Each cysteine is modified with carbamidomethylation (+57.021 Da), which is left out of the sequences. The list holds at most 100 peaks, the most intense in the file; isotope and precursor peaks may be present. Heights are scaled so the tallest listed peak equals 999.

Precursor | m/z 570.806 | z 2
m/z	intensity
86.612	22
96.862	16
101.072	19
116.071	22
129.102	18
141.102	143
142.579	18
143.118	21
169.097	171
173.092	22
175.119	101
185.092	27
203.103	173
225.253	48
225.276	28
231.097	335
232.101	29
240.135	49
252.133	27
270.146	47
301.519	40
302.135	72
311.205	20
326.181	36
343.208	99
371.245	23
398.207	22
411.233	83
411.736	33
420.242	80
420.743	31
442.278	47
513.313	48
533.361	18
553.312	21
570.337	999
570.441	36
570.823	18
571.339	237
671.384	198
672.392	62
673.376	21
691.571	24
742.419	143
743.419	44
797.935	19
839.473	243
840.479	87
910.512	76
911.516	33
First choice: TEAPATGAVPAR
Match confidence: confident
Modifications: none
Formula: C48H81N15O17
Monoisotopic mass: 1139.5935 Da
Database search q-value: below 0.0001
Residues whose order the peaks leave open: T1-E2, T6-G7, P10-A11
Ions assigned: y1 +R = 175.119, y3 +PA = 343.208, y4 +V = 442.278, y5 +A = 513.313, y7 +TG = 671.384, y8 +A = 742.419, y9 +P = 839.473, y9²⁺ = 420.242, y10 +A = 910.512, b2 +TE = 231.097, b3 +A = 302.135, y3-NH3 = 326.181, y6-NH3 = 553.312, y9-H2O²⁺ = 411.233, a2 = 203.103, int(AP-CO) = 141.102, int(AP) = 169.097, int(AT) = 173.092, int(APA) = 240.135, int(PAT-H2O) = 252.133, int(PAT) = 270.146, int(PATGA) = 398.207, b2 isotope = 232.101, y9-H2O²⁺ isotope = 411.736, y9²⁺ isotope = 420.743, y7 isotope = 672.392, y8 isotope = 743.419, y9 isotope = 840.479, y10 isotope = 911.516

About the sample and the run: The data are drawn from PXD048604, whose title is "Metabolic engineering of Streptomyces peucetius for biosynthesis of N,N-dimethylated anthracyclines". The sample derives from Streptomyces peucetius subsp. caesius. Digestion of the proteins employed trypsin. Fragmentation: HCD; instrument: Q Exactive HF.